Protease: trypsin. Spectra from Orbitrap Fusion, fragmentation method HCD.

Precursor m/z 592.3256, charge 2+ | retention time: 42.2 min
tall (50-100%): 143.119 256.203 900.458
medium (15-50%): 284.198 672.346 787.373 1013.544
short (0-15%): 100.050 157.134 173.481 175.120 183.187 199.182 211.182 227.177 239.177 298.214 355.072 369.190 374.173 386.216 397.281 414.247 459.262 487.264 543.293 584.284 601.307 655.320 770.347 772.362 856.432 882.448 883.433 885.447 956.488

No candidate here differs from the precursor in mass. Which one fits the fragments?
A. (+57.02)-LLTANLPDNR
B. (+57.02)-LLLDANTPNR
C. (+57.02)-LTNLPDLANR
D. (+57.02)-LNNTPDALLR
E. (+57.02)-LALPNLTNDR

Which one? B, (+57.02)-LLLDANTPNR. b and y ions matched to peaks: 4 for A, 10 for B, 2 for C, 2 for D and 2 for E.

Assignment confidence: very likely, 85%
Ions assigned: a(1) (143.119), y(1) (175.120), LL-CO internal (199.182), LL internal (227.177), a(2) (256.203), b(2) (284.198), y(3)-NH3 (369.190), y(3) (386.216), b(3) (397.281), y(4) (487.264), y(5)-NH3 (584.284), y(5) (601.307), y(6)-NH3 (655.320), y(6) (672.346), y(7)-NH3 (770.347), y(7) (787.373), y(8)-H2O (882.448), y(8)-NH3 (883.433), y(8) (900.458), y(9) (1013.544)